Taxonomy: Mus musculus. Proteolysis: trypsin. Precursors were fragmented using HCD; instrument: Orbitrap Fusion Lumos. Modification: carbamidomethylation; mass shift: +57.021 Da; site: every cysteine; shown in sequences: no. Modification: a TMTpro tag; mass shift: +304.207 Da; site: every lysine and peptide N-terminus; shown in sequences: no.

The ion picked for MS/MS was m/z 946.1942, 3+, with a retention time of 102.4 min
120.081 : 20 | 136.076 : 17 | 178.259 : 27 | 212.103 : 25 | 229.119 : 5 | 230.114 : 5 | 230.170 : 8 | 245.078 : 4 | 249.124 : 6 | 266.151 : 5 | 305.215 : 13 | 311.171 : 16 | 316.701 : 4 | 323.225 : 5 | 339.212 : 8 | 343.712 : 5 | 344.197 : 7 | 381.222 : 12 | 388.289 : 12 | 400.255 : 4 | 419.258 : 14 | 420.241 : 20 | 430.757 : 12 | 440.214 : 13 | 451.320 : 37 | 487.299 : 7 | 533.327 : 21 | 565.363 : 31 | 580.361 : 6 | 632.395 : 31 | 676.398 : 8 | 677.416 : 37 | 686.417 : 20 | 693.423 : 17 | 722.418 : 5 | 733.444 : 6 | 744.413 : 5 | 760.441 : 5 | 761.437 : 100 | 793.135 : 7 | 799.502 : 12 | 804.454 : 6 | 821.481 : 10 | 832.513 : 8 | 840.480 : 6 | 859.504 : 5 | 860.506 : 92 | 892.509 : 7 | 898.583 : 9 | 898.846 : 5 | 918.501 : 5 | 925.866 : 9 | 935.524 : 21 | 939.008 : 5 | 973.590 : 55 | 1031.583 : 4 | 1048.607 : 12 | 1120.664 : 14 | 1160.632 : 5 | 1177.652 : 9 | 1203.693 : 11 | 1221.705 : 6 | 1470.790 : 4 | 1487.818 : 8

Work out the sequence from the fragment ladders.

The precursor at m/z 946.1942 with charge 3+ has a neutral mass of 2835.561 Da.

From a start of water plus a proton (19.018), the y ions read from the C-terminal end:
y1 451.320: +432.302 = K(+304.21)
y2 565.363: +114.043 = N
y3 693.423: +128.060 = Q
y4 821.481: +128.058 = Q
y5 935.524: +114.043 = N
y6 1048.607: +113.083 = L/I
y7 1177.652: +129.045 = E
y(n) 1487.818: +310.166 = unidentified residues
From: last y ion; to: whole peptide (MH+); difference: 1348.75 = unidentified residues

With a proton (1.007) as the starting point, the b ladder from the N-terminus reads:
b1 420.241: +419.234 = D with the terminal +304.21
b2 533.327: +113.086 = L/I
b3 632.395: +99.068 = V
b4 761.437: +129.042 = E
b5 860.506: +99.069 = V
b6 973.590: +113.084 = L/I
b7 1120.664: +147.074 = F
b8 1221.705: +101.041 = T

b 1221.705 plus y 1487.818 differs from the neutral mass plus two protons by 128.05 = Q

Sequence with mass gaps: DLVEVLFTQ{310.166}ELNQQNK. L = Leu or Ile.

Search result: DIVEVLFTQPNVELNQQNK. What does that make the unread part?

310.166: PNV, 310.164 by calculation
Total: 2835.563 Da calculated, 2835.561 Da from the precursor.

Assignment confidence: 0.99
Matched peaks:
451.320: y1
565.363: y2
693.423: y3
821.481: y4
935.524: y5
1048.607: y6
1177.652: y7
1487.818: y10
744.413: y10 2+
420.241: b1
533.327: b2
632.395: b3
761.437: b4
860.506: b5
973.590: b6
1120.664: b7
1221.705: b8
676.398: y3-NH3
804.454: y4-NH3
918.501: y5-NH3
1031.583: y6-NH3
1160.632: y7-NH3
1470.790: y10-NH3
1203.693: b8-H2O
733.444: a4
832.513: a5
212.103: int PN
229.119: int VE
230.114: int TQ
249.124: int FT
311.171: int PNV
440.214: int PNVE
120.081: immonium F
305.215: whole tag